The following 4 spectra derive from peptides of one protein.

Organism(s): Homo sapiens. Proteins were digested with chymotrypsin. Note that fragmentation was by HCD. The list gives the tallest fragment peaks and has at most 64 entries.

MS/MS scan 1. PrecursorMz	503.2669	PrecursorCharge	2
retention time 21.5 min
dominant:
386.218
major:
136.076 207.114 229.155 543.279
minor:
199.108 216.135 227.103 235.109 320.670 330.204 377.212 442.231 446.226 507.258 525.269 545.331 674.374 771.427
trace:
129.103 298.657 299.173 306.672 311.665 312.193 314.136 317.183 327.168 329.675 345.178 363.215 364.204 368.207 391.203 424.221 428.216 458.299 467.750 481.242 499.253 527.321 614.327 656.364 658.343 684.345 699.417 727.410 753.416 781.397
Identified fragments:
229.16: y2
330.20: y3
458.30: y4
545.33: y5
674.37: y6
771.43: y7
386.22: y7++
467.75: y8++
235.11: b2
312.19: y3-H2O
527.32: y5-H2O
656.36: y6-H2O
753.42: y7-H2O
377.21: y7-H2O++
207.11: a2
199.11: int(TP)
216.14: int(SK)
227.10: int(PE)
299.17: int(SKT-H2O)
314.14: int(PES)
317.18: int(SKT)
327.17: int(ESK-H2O)
345.18: int(ESK)
442.23: int(PESK)
446.23: int(ESKT)
543.28: int(PESKT)
136.08: immonium Y
Peptide call: AYPESKTPL (0.99)

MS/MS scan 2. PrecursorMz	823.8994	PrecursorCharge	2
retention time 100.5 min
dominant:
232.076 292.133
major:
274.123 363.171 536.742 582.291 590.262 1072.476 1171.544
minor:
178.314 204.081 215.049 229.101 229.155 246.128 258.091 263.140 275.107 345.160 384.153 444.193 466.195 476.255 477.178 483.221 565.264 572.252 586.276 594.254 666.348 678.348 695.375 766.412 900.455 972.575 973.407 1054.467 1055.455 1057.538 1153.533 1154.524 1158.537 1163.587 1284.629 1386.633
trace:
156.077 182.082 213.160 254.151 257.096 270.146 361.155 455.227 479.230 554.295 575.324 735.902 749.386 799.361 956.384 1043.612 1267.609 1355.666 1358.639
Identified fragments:
292.13: y2
363.17: y3
476.26: y4
575.32: y5
1057.54: y10
274.12: b2
361.16: b3
590.26: b5
973.41: b9
1072.48: b10
1171.54: b11
1284.63: b12
1355.67: b13
345.16: y3-H2O
444.19: b4-H2O
572.25: b5-H2O
956.38: b9-NH3
1054.47: b10-H2O
1055.46: b10-NH3
1153.53: b11-H2O
1154.52: b11-NH3
1267.61: b12-NH3
246.13: a2
204.08: int(AC(cam)-CO)
213.16: int(VI)
232.08: int(AC(cam))
384.15: int(PDGN)
477.18: int(C(cam)STQ)
483.22: int(PDGNV)
582.29: int(PDGNVV)
Peptide call: LC(cam)STQPDGNVVIAC(cam)L (0.99)

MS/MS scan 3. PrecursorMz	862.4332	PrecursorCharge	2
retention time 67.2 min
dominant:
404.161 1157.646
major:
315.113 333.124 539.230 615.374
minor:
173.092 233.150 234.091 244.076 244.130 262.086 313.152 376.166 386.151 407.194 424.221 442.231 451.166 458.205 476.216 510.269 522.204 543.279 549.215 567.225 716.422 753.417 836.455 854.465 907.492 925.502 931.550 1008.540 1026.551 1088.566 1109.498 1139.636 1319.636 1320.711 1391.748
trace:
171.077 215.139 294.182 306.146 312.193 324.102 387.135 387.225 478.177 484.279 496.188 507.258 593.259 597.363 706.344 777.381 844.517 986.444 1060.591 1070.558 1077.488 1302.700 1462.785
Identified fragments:
233.15: y2
615.37: y6
716.42: y7
844.52: y8
931.55: y9
1060.59: y10
1157.65: y11
1320.71: y12
1391.75: y13
1462.79: y14
262.09: b2
333.12: b3
404.16: b4
567.23: b5
1109.50: b10
1319.64: b12
215.14: y2-H2O
387.23: y4-H2O
597.36: y6-H2O
1139.64: y11-H2O
1302.70: y12-H2O
244.08: b2-H2O
315.11: b3-H2O
386.15: b4-H2O
549.22: b5-H2O
234.09: a2
376.17: a4
539.23: a5
173.09: int(TA)
244.13: int(TAA)
294.18: int(TPL-H2O)
306.15: int(AAY)
312.19: int(TPL)
407.19: int(TAAY)
442.23: int(PESK)
484.28: int(PLTAT)
543.28: int(PESKT)
Peptide call: C(cam)TAAYPESKTPLTATL (0.99)

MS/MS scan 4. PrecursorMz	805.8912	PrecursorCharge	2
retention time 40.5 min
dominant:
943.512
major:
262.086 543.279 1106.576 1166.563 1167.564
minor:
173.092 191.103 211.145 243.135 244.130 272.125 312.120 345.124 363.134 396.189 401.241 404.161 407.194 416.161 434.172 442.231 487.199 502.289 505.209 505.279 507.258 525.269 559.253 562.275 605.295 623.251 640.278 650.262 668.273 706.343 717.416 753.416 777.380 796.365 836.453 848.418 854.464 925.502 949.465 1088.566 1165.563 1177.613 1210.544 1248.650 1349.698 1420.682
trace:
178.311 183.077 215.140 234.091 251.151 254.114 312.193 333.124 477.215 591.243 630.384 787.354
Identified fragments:
191.10: y2
401.24: y4
502.29: y5
630.38: y6
717.42: y7
943.51: y9
1106.58: y10
1177.61: y11
1248.65: y12
1349.70: y13
262.09: b2
363.13: b3
434.17: b4
505.21: b5
668.27: b6
1210.54: b11
1420.68: b13
173.09: y2-H2O
925.50: y9-H2O
1088.57: y10-H2O
345.12: b3-H2O
416.16: b4-H2O
487.20: b5-H2O
650.26: b6-H2O
234.09: a2
477.22: a5
640.28: a6
211.15: int(PL)
215.14: int(LT)
244.13: int(TAA)
312.19: int(TPL)
333.12: int(C(cam)TA)
404.16: int(C(cam)TAA)
407.19: int(TAAY)
442.23: int(PESK)
543.28: int(PESKT)
Peptide call: TC(cam)TAAYPESKTPLTA (0.99)

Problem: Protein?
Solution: Immunoglobulin heavy constant alpha 1 (IGHA1, P01876).

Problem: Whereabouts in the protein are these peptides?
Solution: LCSTQPDGNVVIACL (13-27), TCTAAYPESKTPLTA (203-217), CTAAYPESKTPLTATL (204-219), AYPESKTPL (207-215).

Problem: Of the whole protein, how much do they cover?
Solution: 32/398 residues (8%).